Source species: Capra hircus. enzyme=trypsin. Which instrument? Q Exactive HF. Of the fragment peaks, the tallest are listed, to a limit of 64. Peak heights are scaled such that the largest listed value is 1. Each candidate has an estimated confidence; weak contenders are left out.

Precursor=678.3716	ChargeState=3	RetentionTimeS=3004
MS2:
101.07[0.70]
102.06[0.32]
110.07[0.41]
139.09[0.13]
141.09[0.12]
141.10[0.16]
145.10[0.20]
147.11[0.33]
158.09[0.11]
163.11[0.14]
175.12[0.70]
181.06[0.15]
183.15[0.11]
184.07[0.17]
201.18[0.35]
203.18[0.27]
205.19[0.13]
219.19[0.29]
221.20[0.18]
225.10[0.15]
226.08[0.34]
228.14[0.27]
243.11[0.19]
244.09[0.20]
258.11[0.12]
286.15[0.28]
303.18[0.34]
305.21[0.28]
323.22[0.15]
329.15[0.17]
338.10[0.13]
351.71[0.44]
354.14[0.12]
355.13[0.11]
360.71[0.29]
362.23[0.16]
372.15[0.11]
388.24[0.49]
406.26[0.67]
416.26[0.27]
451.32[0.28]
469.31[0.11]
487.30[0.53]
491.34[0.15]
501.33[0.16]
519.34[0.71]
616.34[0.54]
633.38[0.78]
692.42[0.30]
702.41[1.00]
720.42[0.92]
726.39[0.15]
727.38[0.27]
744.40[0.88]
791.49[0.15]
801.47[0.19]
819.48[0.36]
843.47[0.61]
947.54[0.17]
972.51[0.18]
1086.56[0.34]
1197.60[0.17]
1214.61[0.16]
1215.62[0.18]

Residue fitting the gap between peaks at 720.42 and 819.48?
A residue mass of 99.07, that of valine (V), matches the observed gap of 99.06.

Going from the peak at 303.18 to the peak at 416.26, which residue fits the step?
The gap comes to 113.08. The residue that fits is leucine or isoleucine (L/I), residue mass 113.08.

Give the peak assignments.
  175.12 y1+
  303.18 y2+
  416.26 y3+
  487.30 y4+
  616.34 y5+
  744.40 y6+
  843.47 y7+
  972.51 y8+
  1086.56 y9+
  1214.61 y10+
  406.26 b1+
  519.34 b2+
  633.38 b3+
  720.42 b4+
  819.48 b5+
  947.54 b6+
  158.09 y1-NH3+
  286.15 y2-NH3+
  726.39 y6-H2O+
  727.38 y6-NH3+
  1197.60 y10-NH3+
  501.33 b2-H2O+
  702.41 b4-H2O+
  801.47 b5-H2O+
  491.34 a2+
  692.42 a4+
  791.49 a5+
  226.08 int. NE-H2O
  228.14 int. LN
  243.11 int. QN
  244.09 int. NE
  258.11 int. QE
  329.15 int. QEA
  354.14 int. QNE-H2O
  372.15 int. QNE
  101.07 immonium Q
  102.06 immonium E
  1215.62 y10+ isotope

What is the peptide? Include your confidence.
[iTRAQ8plex]-TLNSVQNEVQEALQR
ID confidence: probable, 90%
Also possible: none close